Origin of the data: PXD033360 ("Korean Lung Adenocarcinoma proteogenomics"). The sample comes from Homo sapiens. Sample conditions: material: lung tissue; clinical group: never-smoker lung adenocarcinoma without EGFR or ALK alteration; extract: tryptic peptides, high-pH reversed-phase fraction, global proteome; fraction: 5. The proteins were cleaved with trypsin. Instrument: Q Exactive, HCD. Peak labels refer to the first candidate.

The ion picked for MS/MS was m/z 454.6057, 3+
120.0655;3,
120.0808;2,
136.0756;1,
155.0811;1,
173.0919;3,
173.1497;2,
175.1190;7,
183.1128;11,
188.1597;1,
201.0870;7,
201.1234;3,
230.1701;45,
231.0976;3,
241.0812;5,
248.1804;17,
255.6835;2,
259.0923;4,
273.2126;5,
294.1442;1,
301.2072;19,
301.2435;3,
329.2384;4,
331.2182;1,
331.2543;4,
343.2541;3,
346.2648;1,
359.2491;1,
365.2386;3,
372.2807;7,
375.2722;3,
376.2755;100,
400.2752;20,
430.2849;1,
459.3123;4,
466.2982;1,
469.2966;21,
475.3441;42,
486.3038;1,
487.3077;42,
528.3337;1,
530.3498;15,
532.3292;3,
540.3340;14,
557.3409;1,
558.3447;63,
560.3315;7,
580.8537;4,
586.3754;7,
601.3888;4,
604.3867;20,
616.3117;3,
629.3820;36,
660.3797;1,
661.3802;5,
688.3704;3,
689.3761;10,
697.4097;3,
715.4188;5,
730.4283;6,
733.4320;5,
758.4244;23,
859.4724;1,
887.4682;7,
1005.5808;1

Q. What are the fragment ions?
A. 376.2755 y1 +K(tmt) | 475.3441 y2 +V | 604.3867 y3 +E | 733.4320 y4 +E | 301.2072 b1 +(tmt)-A | 400.2752 b2 +V | 487.3077 b3 +S | 558.3447 b4 +A | 629.3820 b5 +A | 758.4244 b6 +E | 887.4682 b7 +E | 359.2491 y1-NH3 | 586.3754 y3-H2O | 715.4188 y4-H2O | 469.2966 b3-H2O | 540.3340 b4-H2O | 273.2126 a1 | 372.2807 a2 | 459.3123 a3 | 530.3498 a4 | 601.3888 a5 | 730.4283 a6 | 859.4724 a7 | 173.0919 int(AE-CO) | 201.0870 int(AE) | 231.0976 int(EE-CO) | 241.0812 int(EE-H2O) | 259.0923 int(EE) | 230.1701 tag ion

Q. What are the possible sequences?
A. (tmt)-AVSAAEEVK(tmt)
ID confidence: very high

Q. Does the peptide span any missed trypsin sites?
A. The peptide contains none.

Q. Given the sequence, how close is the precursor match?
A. A theoretical m/z of 454.6062 puts the error at -1.1 ppm.

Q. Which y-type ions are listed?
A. y1, y2, y3 and y4.